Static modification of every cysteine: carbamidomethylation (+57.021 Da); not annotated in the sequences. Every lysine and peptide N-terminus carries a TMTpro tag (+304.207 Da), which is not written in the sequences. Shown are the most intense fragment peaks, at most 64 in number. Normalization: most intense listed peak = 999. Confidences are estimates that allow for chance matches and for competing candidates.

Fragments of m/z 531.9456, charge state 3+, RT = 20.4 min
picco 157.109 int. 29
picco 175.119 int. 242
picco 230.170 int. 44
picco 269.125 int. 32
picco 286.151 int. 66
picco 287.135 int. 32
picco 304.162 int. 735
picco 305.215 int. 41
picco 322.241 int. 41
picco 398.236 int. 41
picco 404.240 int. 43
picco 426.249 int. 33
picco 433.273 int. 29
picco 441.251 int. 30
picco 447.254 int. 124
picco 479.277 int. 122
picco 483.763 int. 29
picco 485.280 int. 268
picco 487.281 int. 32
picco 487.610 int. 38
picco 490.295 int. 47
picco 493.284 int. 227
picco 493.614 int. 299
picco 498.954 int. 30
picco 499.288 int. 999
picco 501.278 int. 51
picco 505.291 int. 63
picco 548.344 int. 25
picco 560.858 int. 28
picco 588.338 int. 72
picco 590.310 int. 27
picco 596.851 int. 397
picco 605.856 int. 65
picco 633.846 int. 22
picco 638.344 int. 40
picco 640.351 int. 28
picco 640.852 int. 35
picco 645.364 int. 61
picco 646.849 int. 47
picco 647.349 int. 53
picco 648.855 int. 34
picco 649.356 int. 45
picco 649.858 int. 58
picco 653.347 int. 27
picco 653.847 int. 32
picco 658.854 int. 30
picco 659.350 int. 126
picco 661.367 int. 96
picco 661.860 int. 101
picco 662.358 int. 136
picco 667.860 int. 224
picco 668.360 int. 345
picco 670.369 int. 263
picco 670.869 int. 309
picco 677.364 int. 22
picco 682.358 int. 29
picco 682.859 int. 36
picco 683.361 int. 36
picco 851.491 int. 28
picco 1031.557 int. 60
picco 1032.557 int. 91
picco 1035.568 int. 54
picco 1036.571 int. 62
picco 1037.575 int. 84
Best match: S(+79.97)RDKDER 0.98
Chemical formula: C50[13C]14H111N16[15N]4O24P
Matched intensity: 40%
Source protein: U1 small nuclear ribonucleoprotein 70 kDa (Snrnp70, Q62376)
Position in protein: 268-274
Species: Mus musculus
Precursor neutral mass: 1592.815 Da
Fragment annotation:
picco 157.109 int. 29 <y1-18>
picco 175.119 int. 242 <y1>
picco 230.170 int. 44 <?>
picco 269.125 int. 32 <?>
picco 286.151 int. 66 <y2-18>
picco 287.135 int. 32 <y2-17>
picco 304.162 int. 735 <y2>
picco 305.215 int. 41 <cleaved tag>
picco 322.241 int. 41 <?>
picco 398.236 int. 41 <?>
picco 404.240 int. 43 <?>
picco 426.249 int. 33 <y4^2+>
picco 433.273 int. 29 <?>
picco 441.251 int. 30 <?>
picco 447.254 int. 124 <?>
picco 479.277 int. 122 <?>
picco 483.763 int. 29 <y5^2+>
picco 485.280 int. 268 <?>
picco 487.281 int. 32 <?>
picco 487.610 int. 38 <?>
picco 490.295 int. 47 <?>
picco 493.284 int. 227 <?>
picco 493.614 int. 299 <?>
picco 498.954 int. 30 <?>
picco 499.288 int. 999 <precursor-98^3+>
picco 501.278 int. 51 <?>
picco 505.291 int. 63 <?>
picco 548.344 int. 25 <?>
picco 560.858 int. 28 <?>
picco 588.338 int. 72 <?>
picco 590.310 int. 27 <?>
picco 596.851 int. 397 <b5-98^2+>
picco 605.856 int. 65 <?>
picco 633.846 int. 22 <?>
picco 638.344 int. 40 <?>
picco 640.351 int. 28 <?>
picco 640.852 int. 35 <?>
picco 645.364 int. 61 <b3-98>
picco 646.849 int. 47 <?>
picco 647.349 int. 53 <?>
picco 648.855 int. 34 <?>
picco 649.356 int. 45 <?>
picco 649.858 int. 58 <?>
picco 653.347 int. 27 <?>
picco 653.847 int. 32 <?>
picco 658.854 int. 30 <?>
picco 659.350 int. 126 <?>
picco 661.367 int. 96 <b6-98^2+>
picco 661.860 int. 101 <?>
picco 662.358 int. 136 <?>
picco 667.860 int. 224 <?>
picco 668.360 int. 345 <?>
picco 670.369 int. 263 <?>
picco 670.869 int. 309 <?>
picco 677.364 int. 22 <?>
picco 682.358 int. 29 <?>
picco 682.859 int. 36 <?>
picco 683.361 int. 36 <?>
picco 851.491 int. 28 <y4>
picco 1031.557 int. 60 <?>
picco 1032.557 int. 91 <?>
picco 1035.568 int. 54 <?>
picco 1036.571 int. 62 <?>
picco 1037.575 int. 84 <?>

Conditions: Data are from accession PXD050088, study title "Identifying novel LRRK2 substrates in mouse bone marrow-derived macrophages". The analysed material came from Mus musculus. The study asks how the Parkinson's disease-linked LRRK2 G2019S variant, and a kinase-dead D1994A mutant, change LRRK2 substrate phosphorylation in mouse bone marrow-derived macrophages after lysosomal damage. Wild-type and mutant macrophages, untreated or treated with LLOMe, were compared by TMTpro 16-plex proteomics and phosphoproteomics with four replicates per condition. The sample: material: bone marrow-derived macrophages. The peptides come from proteins digested with trypsin. How were the spectra acquired? On Orbitrap Eclipse, using HCD.